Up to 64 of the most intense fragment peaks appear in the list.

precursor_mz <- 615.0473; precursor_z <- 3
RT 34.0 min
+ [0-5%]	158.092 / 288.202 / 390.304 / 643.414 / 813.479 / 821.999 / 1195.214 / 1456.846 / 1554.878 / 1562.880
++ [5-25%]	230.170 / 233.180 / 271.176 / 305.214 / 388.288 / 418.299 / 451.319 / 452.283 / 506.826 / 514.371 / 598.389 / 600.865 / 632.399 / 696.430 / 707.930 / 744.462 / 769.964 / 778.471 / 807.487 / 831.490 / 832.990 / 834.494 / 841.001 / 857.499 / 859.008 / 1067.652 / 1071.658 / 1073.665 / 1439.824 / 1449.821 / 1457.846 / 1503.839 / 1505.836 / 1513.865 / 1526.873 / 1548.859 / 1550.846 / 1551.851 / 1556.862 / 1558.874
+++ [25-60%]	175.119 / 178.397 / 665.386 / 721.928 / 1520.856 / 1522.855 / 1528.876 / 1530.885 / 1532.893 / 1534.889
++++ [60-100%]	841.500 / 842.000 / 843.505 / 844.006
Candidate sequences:
#1 (+304.21)-FQK(+304.21)STELLIR 0.99
Modified residues: a TMTpro tag on the N-terminus and a TMTpro tag on K3
Molecular formula: C72[13C]14H145N17[15N]4O22
Calculated mass: 1842.1224 Da
Precursor error: -1.3 ppm
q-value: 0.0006
Protein's organism: Saccharomyces cerevisiae
Neutral mass: 1842.120 Da
Order not shown by the fragments: none
Matched peaks: 158.092 y1-NH3 | 175.119 y1 | 271.176 y2-NH3 | 288.202 y2 | 305.214 tag ion | 452.283 b1 | 506.826 b3++ | 514.371 y4 | 600.865 b5++ | 632.399 y8++ | 643.414 y5 | 665.386 b6++ | 696.430 y9++ | 721.928 b7++ | 744.462 y6 | 769.964 b8-NH3++ | 778.471 b8++ | 813.479 y7-H2O | 831.490 y7

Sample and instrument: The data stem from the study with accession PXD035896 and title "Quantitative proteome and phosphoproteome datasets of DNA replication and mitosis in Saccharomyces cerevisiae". In terms of species, the sample is from Saccharomyces cerevisiae. Conditions of this sample: strain: W303; material: cells; genotype: wild type; medium: YEPD (yeast extract, peptone, glucose); method: TMT isobaric labelling. The proteins were cleaved with trypsin. The fragments were produced by HCD.